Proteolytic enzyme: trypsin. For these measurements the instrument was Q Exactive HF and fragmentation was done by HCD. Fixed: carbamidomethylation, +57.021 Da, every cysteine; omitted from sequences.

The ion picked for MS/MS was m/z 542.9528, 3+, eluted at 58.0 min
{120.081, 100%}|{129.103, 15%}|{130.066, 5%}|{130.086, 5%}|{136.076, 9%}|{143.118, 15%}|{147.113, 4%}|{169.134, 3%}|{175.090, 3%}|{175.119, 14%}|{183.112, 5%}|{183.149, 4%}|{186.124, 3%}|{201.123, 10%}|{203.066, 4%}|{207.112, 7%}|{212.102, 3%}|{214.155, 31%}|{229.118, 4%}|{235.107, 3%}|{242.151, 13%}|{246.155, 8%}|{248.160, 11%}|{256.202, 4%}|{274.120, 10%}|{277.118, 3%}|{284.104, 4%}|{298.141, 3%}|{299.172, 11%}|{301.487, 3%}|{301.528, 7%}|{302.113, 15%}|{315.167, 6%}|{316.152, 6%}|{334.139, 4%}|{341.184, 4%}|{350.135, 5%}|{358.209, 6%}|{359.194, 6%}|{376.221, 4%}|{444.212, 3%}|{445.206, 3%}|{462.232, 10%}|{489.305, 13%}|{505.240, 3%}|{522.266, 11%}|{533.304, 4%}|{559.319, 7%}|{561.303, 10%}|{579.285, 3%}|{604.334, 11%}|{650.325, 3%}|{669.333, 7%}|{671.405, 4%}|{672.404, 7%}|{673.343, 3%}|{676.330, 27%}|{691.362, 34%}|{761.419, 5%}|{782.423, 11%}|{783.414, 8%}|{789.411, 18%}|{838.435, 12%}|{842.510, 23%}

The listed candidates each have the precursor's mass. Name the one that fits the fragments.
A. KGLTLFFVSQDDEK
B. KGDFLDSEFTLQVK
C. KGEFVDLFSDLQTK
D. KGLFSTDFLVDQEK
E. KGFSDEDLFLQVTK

Option C, KGEFVDLFSDLQTK. Looking at matched b and y ions, we get 2 for A, 4 for B, 13 for C, 3 for D and 3 for E.

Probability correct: 0.99
What each peak is:
- 147.113: y1 +K
- 248.160: y2 +T
- 376.221: y3 +Q
- 489.305: y4 +L
- 604.334: y5 +D
- 691.362: y6 +S
- 838.435: y7 +F
- 186.124: b2 +KG
- 315.167: b3 +E
- 462.232: b4 +F
- 561.303: b5 +V
- 676.330: b6 +D
- 789.411: b7 +L
- 129.103: y1-H2O
- 130.086: y1-NH3
- 358.209: y3-H2O
- 359.194: y3-NH3
- 673.343: y6-H2O
- 298.141: b3-NH3
- 445.206: b4-NH3
- 761.419: a7
- 201.123: internal DL-CO
- 203.066: internal SD
- 207.112: internal FS-CO
- 214.155: internal LQ-CO
- 229.118: internal DL
- 235.107: internal FS
- 242.151: internal LQ
- 277.118: internal EF
- 316.152: internal SDL
- 334.139: internal GEF
- 350.135: internal FSD
- 444.212: internal SDLQ
- 120.081: immonium F